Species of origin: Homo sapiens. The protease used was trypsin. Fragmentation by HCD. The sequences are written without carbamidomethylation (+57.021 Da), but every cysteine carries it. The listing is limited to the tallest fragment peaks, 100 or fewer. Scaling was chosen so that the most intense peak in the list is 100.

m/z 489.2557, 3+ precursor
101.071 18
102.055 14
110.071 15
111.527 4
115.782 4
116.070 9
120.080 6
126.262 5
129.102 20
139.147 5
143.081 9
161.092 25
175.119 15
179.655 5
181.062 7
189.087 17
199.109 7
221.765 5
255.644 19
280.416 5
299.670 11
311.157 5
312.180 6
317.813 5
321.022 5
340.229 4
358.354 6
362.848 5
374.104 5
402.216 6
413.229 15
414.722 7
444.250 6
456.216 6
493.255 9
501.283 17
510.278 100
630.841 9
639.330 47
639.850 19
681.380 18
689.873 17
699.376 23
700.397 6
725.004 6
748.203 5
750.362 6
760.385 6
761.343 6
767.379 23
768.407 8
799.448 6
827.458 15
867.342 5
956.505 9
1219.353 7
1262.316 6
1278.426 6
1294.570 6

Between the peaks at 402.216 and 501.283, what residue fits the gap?
Taking the difference yields 99.067, in agreement with valine (V), residue mass 99.068.

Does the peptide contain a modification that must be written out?
No, none to report.

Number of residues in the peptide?
It has 13 residues.

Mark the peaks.
175.119: y1; 312.180: y2; 413.229: y3; 510.278: y4; 255.644: y4++; 639.330: y5; 767.379: y6; 689.873: y12++; 189.087: b2; 402.216: b4; 501.283: b5; 299.670: b6++; 699.376: b7; 493.255: y4-NH3; 311.157: y5-H2O++; 750.362: y6-NH3; 681.380: b7-H2O; 161.092: a2; 199.109: internal PT; 101.071: imm(Q); 102.055: imm(E); 110.071: imm(H)

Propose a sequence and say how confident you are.
STGRVPTQEPTHR
Match probability: 0.99

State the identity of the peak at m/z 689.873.
The peak at m/z 689.873 is assigned to y12++, which represents the last 12 residues (TGRVPTQEPTHR), charge 2+.

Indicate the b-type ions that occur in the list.
b2, b4, b5, b6 and b7.